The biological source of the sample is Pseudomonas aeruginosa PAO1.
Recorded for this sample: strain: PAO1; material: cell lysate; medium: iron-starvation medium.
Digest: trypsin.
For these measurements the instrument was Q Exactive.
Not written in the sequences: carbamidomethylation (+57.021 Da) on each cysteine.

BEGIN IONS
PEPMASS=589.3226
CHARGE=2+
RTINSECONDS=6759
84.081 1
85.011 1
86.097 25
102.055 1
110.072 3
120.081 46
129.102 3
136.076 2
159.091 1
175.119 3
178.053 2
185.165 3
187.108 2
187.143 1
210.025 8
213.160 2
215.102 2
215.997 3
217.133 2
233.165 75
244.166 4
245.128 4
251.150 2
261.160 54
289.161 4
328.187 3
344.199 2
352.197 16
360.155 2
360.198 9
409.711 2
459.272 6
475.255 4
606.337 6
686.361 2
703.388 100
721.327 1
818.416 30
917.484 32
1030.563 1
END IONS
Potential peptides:
1. FLVDPFVAGGR (99%)
Modifications: none | Chemical formula: C56H84N14O14 | Precursor error: +1.3 ppm | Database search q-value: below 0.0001 | Protein's organism: Pseudomonas aeruginosa
Ions assigned: 703.388 y7, 233.165 a2, 261.160 b2, 120.081 immonium F, 917.484 y9, 818.416 y8, 86.097 immonium L/I, 352.197 y7++, 360.198 y4, 606.337 y6, 245.128 internal-PF, 475.255 b4, 289.161 y3, 175.119 y1, 185.165 internal-LV-CO, 328.187 internal-LVD, 344.199 internal-PFV, 409.711 y8++, 215.102 internal-VD, 213.160 internal-LV, 217.133 internal-PF-CO, 686.361 y7-NH3, 187.108 internal-VD-CO, 360.155 internal-DPF, 1030.563 y10